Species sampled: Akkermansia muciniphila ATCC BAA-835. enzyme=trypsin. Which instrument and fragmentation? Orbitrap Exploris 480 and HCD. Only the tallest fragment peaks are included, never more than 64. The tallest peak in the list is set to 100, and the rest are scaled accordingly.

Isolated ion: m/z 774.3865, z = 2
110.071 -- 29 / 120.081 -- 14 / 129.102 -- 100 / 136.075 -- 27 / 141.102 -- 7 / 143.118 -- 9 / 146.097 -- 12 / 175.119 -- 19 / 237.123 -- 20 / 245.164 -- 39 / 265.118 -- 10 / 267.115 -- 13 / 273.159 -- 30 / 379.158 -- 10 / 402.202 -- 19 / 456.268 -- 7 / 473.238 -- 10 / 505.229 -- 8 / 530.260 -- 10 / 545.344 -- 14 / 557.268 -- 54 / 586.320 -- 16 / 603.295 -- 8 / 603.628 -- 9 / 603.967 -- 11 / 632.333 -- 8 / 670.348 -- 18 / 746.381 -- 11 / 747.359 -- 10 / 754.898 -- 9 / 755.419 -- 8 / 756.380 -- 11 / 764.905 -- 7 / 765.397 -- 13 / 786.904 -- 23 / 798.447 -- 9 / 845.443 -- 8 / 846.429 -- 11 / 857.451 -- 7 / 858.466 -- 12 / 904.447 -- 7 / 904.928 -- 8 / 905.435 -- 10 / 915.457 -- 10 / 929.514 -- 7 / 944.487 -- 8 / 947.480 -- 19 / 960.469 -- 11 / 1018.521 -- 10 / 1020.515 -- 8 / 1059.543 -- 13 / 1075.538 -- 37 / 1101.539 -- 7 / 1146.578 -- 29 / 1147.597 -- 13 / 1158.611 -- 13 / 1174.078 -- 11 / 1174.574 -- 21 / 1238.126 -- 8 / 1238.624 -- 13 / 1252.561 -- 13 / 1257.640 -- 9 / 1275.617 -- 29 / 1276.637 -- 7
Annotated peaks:
m/z 120.081: Imm-F
m/z 175.119: y1
m/z 245.164: a2
m/z 273.159: b2
m/z 402.202: b3
m/z 473.238: b4
m/z 530.260: b5
m/z 632.333: y5
m/z 747.359: y6
m/z 846.429: y7
m/z 947.480: y8
m/z 1018.521: y9
m/z 1075.538: y10
m/z 1146.578: y11
m/z 1275.617: y12
ID: (+26.02)-VFEAGATVDENTLR
Confidence: 85%
Modified residues: an acetaldehyde adduct on the N-terminus; Intensity explained: 30%; From protein: Large ribosomal subunit protein uL15 (rplO, B2UQM8); Residues: 87-100; Organism: Akkermansia muciniphila; Observed mass: 1546.758 Da